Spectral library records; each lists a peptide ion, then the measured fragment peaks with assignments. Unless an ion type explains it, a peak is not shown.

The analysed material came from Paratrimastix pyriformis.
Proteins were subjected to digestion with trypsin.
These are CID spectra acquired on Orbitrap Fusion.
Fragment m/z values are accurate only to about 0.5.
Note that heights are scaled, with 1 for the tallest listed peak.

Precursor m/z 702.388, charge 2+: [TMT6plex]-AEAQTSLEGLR
```text
693.49 = 1.00 p-H2O 2+
1059.54 = 0.88 b(8)
974.63 = 0.69 y(9)
345.31 = 0.60 y(3)
430.29 = 0.45 b(2)
1103.61 = 0.33 y(10)
817.41 = 0.30 b(6)
629.38 = 0.29 b(4)
930.55 = 0.27 b(7)
301.27 = 0.23 b(1)
1229.74 = 0.23 b(10)
903.50 = 0.20 y(8)
775.45 = 0.19 y(7)
730.42 = 0.19 b(5)
501.31 = 0.18 b(3)
1116.53 = 0.16 b(9)
799.36 = 0.15 b(6)-H2O
912.53 = 0.12 b(7)-H2O
402.33 = 0.11 a(2)
1060.55 = 0.11 b(8) iso1
587.24 = 0.10 y(5)
674.35 = 0.10 y(6)
1201.73 = 0.08 a(10)
273.32 = 0.06 a(1)
457.31 = 0.06 y(4)-NH3
473.25 = 0.05 a(3)
1031.58 = 0.05 a(8)
1230.82 = 0.05 b(10) iso1
611.29 = 0.04 b(4)-H2O
```
Confidence in the match: 99%

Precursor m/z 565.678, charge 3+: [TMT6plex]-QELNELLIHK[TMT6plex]
```text
513.27 = 1.00 y(2)
376.31 = 0.61 y(1)
843.48 = 0.56 b(5)
257.22 = 0.43 y(2) 2+
626.32 = 0.39 y(3)
956.55 = 0.38 b(6)
478.77 = 0.35 b(6) 2+
422.34 = 0.31 b(5) 2+
559.65 = 0.29 p-H2O 3+
1069.60 = 0.27 b(7)
660.46 = 0.23 b(9) 2+ or y(9)-H2O 2+
1182.77 = 0.21 b(8)
313.87 = 0.20 y(3) 2+
426.92 = 0.16 y(5) 2+
514.37 = 0.16 y(2) iso1
535.23 = 0.14 b(7) 2+
739.44 = 0.13 y(4)
605.15 = 0.11 y(8) 2+
487.22 = 0.09 b(2)
370.53 = 0.09 y(4) 2+
957.70 = 0.08 b(6) iso1
1183.78 = 0.08 b(8) iso1
600.34 = 0.08 b(3)
1070.49 = 0.07 b(7) iso1
377.32 = 0.07 y(1) iso1
627.28 = 0.07 y(3) iso1
714.36 = 0.06 b(4)
```
Confidence in the match: 99%